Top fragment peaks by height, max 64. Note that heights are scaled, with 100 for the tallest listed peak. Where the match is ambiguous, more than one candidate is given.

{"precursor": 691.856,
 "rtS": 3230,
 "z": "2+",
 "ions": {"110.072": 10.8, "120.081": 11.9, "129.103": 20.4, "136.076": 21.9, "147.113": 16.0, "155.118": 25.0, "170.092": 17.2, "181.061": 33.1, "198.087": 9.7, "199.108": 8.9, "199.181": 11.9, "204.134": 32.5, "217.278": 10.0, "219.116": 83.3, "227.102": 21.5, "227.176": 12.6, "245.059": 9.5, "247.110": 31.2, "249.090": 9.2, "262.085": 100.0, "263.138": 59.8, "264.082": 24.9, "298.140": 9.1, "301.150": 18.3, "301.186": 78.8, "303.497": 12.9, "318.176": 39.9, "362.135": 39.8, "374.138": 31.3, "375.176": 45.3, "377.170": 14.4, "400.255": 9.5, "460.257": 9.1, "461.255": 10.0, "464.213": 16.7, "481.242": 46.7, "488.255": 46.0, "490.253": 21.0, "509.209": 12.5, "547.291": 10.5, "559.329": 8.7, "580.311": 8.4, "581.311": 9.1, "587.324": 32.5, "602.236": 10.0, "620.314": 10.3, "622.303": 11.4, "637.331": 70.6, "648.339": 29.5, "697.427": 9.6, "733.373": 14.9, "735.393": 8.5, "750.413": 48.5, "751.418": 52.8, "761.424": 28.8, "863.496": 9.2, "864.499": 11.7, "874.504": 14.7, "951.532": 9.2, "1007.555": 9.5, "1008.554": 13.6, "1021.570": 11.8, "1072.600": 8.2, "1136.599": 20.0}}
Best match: M(ox)VDFLLTM(ox)VPGK (prob. 99%)
Mods: oxidation on M1 and oxidation on M8
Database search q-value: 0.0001
From protein: 60S ribosomal export protein NMD3 (Nmd3, Q9UB80)
Location: 217-228
Species: Drosophila melanogaster
Explained peaks: 120.081 immonium F; 129.103 y1-H2O; 147.113 y1; 204.134 y2; 219.116 a2; 247.110 b2; 298.140 b3-CH4SO; 301.186 y3; 362.135 b3; 400.255 y4; 509.209 b4; 547.291 y5; 648.339 y6; 697.427 y7-CH4SO; 761.424 y7; 874.504 y8; 1021.570 y9; 1072.600 y10-CH4SO; 1136.599 y10

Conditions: Source species: Drosophila melanogaster. Recorded for this sample: material: cultured cells; medium: Schneider's Drosophila medium; time: 48 h. Proteolysis: trypsin. Spectra were recorded on Q Exactive HF using HCD fragmentation.